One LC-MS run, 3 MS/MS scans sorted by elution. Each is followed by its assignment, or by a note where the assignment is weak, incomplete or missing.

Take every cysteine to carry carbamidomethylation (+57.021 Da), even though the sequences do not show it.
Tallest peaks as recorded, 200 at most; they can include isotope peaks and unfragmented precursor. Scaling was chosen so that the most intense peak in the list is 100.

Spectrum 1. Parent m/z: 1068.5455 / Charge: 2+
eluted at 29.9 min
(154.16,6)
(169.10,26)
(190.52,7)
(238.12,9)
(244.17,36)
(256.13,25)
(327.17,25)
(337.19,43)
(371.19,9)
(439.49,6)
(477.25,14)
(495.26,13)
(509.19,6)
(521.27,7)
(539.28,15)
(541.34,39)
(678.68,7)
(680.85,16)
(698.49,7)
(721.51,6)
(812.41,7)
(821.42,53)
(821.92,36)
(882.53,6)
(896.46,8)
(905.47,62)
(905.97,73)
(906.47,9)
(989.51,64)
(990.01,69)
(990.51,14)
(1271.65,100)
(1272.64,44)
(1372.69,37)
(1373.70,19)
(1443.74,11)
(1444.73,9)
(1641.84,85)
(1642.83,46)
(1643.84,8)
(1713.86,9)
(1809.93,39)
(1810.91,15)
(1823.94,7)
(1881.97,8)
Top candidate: unassigned

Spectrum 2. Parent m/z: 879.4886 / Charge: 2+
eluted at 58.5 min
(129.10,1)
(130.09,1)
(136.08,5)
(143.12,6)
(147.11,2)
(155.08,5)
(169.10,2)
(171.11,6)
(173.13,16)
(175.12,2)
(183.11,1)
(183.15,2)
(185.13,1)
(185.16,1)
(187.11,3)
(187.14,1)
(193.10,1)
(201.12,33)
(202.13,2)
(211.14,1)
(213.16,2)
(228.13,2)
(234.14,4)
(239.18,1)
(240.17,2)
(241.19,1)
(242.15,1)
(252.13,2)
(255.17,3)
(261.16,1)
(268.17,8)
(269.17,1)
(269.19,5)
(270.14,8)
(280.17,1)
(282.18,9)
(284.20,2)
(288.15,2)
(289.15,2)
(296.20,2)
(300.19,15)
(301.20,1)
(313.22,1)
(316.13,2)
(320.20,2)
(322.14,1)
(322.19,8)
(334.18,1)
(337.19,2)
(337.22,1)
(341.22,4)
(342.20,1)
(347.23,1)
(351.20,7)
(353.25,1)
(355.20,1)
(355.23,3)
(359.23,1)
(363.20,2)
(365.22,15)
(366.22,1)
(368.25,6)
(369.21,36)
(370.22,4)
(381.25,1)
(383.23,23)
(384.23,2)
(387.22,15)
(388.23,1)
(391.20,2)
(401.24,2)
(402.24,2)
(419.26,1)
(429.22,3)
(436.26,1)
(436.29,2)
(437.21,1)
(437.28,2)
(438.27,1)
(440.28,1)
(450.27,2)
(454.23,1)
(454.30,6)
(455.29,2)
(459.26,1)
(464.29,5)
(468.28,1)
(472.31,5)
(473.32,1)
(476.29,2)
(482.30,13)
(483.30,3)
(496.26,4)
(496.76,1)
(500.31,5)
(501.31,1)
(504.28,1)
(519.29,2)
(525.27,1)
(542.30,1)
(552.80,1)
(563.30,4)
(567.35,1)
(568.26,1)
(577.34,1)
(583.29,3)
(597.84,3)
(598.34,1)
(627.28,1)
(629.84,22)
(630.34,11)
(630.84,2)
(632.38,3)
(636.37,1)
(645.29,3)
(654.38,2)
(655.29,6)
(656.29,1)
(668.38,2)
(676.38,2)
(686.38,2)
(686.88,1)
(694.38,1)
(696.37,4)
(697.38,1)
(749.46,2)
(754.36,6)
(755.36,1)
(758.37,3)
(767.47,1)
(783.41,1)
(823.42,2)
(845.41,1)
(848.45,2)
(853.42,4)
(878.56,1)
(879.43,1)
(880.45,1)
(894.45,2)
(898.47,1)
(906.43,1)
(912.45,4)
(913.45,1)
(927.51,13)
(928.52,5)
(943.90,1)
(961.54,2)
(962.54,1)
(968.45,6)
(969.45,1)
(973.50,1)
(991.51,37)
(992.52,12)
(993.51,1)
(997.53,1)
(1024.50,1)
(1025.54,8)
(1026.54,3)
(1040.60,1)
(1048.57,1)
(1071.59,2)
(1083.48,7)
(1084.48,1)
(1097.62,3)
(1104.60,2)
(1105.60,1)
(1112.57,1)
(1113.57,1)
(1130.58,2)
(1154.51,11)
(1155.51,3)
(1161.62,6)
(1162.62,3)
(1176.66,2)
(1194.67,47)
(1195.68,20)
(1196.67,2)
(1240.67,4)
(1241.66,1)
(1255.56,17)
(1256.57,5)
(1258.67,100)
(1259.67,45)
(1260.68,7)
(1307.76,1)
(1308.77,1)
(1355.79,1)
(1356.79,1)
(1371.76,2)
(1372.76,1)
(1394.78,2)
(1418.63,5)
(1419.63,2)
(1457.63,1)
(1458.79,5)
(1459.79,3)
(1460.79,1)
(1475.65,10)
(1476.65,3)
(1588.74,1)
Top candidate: SLVSLPGLPAM[+15.9949]ISEISK
Probability correct: 0.99
Interpreted peaks:
- y1-H2O, 129.10
- y1-NH3, 130.09
- y1, 147.11
- int(PG), 155.08
- int(PA), 169.10
- a2, 173.13
- b2-H2O, 183.11
- int(LP-CO), 183.15
- int(LV-CO), 185.16
- int(VS), 187.11
- b2, 201.12
- b2 13C, 202.13
- int(LP), 211.14
- int(LV), 213.16
- y2, 234.14
- int(LPG), 268.17
- int(LPG) 13C, 269.17
- b3-H2O, 282.18
- b3, 300.19
- b3 13C, 301.20
- int(PAM[+15.9949]), 316.13
- y3, 347.23
- int(SLPG), 355.20
- a4, 359.23
- int(PGLP), 365.22
- int(PGLP) 13C, 366.22
- b4-H2O, 369.21
- b4-H2O 13C, 370.22
- int(LPGL), 381.25
- b4, 387.22
- b4 13C, 388.23
- int(LPAM[+15.9949]), 429.22
- int(PGLPA), 436.26
- a5, 472.31
- a5 13C, 473.32
- b5-H2O, 482.30
- b5-H2O 13C, 483.30
- y9²⁺, 496.26
- y9²⁺ 13C, 496.76
- b5, 500.31
- b5 13C, 501.31
- y10²⁺, 552.80
- y5, 563.30
- int(PGLPAM[+15.9949]), 583.29
- y12-CH4SO²⁺, 597.84
- y12-CH4SO²⁺ 13C, 598.34
- y12²⁺, 629.84
- y12²⁺ 13C, 630.34
- y12²⁺ 13C2, 630.84
- b7-H2O, 636.37
- int(PAM[+15.9949]ISE), 645.29
- b7, 654.38
- y6, 676.38
- y13²⁺, 686.38
- y13²⁺ 13C, 686.88
- b8-H2O, 749.46
- b8, 767.47
- y7, 823.42
- y8, 894.45
- y9-CH4SO, 927.51
- y9-CH4SO 13C, 928.52
- y9-H2O, 973.50
- y9, 991.51
- y9 13C, 992.52
- y9 13C2, 993.51
- y10-CH4SO, 1040.60
- y11-CH4SO, 1097.62
- y10, 1104.60
- y10 13C, 1105.60
- y11, 1161.62
- y11 13C, 1162.62
- y12-CH4SO, 1194.67
- y12-CH4SO 13C, 1195.68
- y12-CH4SO 13C2, 1196.67
- y12-H2O, 1240.67
- y12, 1258.67
- y12 13C, 1259.67
- y12 13C2, 1260.68
- y13-CH4SO, 1307.76
- y13-CH4SO 13C, 1308.77
- y13, 1371.76
- y13 13C, 1372.76
- y14-CH4SO, 1394.78
- y14, 1458.79
- y14 13C, 1459.79
- y14 13C2, 1460.79
Probably mixed in: GILGYTADDVVSMDFR, charge 2, m/z 879.92; its peaks: b2 171.11, y1 175.12, b3 284.20, y2 322.19, b4 341.22, y3 437.21, b5 504.28, y4 568.26, y5 655.29, y6 754.36, y7 853.42, y8 968.45, y9 1083.48, y10 1154.51, y11 1255.56, y12 1418.63, y13 1475.65, y14 1588.74

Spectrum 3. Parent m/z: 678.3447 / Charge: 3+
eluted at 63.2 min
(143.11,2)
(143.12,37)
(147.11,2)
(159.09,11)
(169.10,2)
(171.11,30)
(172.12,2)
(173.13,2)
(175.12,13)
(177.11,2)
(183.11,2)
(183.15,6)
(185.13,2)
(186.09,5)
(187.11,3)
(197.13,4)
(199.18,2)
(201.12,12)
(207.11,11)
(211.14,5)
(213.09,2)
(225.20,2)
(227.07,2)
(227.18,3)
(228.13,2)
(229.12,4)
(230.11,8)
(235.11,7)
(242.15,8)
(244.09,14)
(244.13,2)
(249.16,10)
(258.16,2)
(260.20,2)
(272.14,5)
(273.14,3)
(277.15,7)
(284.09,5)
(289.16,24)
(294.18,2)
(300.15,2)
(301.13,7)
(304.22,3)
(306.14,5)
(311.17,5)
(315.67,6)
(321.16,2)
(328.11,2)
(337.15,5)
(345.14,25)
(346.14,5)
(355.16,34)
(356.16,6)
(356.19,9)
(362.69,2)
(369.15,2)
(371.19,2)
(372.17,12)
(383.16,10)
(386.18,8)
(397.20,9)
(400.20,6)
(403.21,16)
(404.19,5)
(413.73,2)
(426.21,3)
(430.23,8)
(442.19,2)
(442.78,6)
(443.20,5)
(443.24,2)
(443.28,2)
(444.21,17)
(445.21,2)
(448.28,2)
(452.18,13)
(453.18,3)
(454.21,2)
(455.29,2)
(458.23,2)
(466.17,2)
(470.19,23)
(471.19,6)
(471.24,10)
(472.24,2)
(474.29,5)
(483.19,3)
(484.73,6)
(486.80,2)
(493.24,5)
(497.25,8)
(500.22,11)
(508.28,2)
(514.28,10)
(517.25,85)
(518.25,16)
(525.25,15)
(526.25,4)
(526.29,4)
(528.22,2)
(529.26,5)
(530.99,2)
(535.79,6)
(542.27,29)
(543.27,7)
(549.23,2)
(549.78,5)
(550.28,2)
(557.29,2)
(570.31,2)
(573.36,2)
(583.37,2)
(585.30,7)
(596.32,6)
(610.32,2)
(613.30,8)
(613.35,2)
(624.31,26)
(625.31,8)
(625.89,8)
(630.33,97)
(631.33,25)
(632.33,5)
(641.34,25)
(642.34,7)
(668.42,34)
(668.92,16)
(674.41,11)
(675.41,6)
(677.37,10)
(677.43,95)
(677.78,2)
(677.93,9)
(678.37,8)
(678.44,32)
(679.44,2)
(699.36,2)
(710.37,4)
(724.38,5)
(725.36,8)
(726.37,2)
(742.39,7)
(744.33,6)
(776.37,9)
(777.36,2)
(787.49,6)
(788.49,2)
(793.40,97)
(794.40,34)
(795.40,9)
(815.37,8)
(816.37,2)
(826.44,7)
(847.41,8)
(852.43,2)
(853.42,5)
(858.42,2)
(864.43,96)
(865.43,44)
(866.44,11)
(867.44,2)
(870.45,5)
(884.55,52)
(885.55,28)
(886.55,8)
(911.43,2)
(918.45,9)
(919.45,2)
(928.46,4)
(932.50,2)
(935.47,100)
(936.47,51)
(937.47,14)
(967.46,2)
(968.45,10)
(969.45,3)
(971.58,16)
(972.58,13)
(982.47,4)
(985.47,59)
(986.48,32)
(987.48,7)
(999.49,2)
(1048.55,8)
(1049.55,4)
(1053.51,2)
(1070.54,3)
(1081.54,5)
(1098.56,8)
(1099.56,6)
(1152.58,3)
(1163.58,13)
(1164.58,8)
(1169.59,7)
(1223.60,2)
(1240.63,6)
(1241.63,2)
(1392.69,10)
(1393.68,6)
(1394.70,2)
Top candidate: AVANWVTQDIAAYLNNNR
Probability correct: 0.99
Interpreted peaks:
- a2, 143.12
- imm W, 159.09
- b2, 171.11
- b2 13C, 172.12
- int(VT-CO), 173.13
- y1, 175.12
- int(VT-H2O), 183.11
- int(IA), 185.13
- int(AN), 186.09
- int(VT), 201.12
- int(AY-CO), 207.11
- int(LN), 228.13
- int(DI), 229.12
- int(TQ), 230.11
- int(AY), 235.11
- b3, 242.15
- int(QD), 244.09
- int(YL-CO), 249.16
- y2-NH3, 272.14
- int(NW-CO), 273.14
- int(YL), 277.15
- y2, 289.16
- int(DIA), 300.15
- int(NW), 301.13
- int(AAY), 306.14
- y5²⁺, 315.67
- int(TQD), 345.14
- int(TQD) 13C, 346.14
- b4, 356.19
- int(DIAA), 371.19
- int(ANW), 372.17
- y3-NH3, 386.18
- y6²⁺, 397.20
- int(NWV), 400.20
- y3, 403.21
- int(VTQD), 444.21
- int(VTQD) 13C, 445.21
- int(TQDI), 458.23
- int(VANW), 471.24
- int(VANW) 13C, 472.24
- y4-NH3, 500.22
- a5, 514.28
- y4, 517.25
- b5-NH3, 525.25
- b5-NH3 13C, 526.25
- b5, 542.27
- b5 13C, 543.27
- y5-NH3, 613.30
- b6-NH3, 624.31
- y5, 630.33
- y5 13C, 631.33
- y5 13C2, 632.33
- b6, 641.34
- b6 13C, 642.34
- b7-H2O, 724.38
- b7-NH3, 725.36
- b7-NH3 13C, 726.37
- b7, 742.39
- y6-NH3, 776.37
- y6, 793.40
- y6 13C, 794.40
- y6 13C2, 795.40
- y7-NH3, 847.41
- b8-H2O, 852.43
- b8-NH3, 853.42
- y7, 864.43
- y7 13C, 865.43
- y7 13C2, 866.44
- y7 13C3, 867.44
- b8, 870.45
- y8-NH3, 918.45
- y8-NH3 13C, 919.45
- y8, 935.47
- y8 13C, 936.47
- y8 13C2, 937.47
- b9-H2O, 967.46
- b9-NH3, 968.45
- b9-NH3 13C, 969.45
- b9, 985.47
- b9 13C, 986.48
- b9 13C2, 987.48
- y9, 1048.55
- y9 13C, 1049.55
- b10-NH3, 1081.54
- b10, 1098.56
- b10 13C, 1099.56
- b11-NH3, 1152.58
- y10, 1163.58
- y10 13C, 1164.58
- b11, 1169.59
- b12-NH3, 1223.60
- b12, 1240.63
- b12 13C, 1241.63
- y12, 1392.69
- y12 13C, 1393.68
- y12 13C2, 1394.70

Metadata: The sample analysed here came from Synechocystis sp. PCC 6803 substr. GT-I. Experimental condition: strain: PCC 6803 substrain GT-I; material: cells; medium: BG-11; setting: turbidostat photobioreactor, artificial day-night light regime, 7% CO2. enzyme=trypsin. MS/MS on Q Exactive HF, fragmentation by HCD.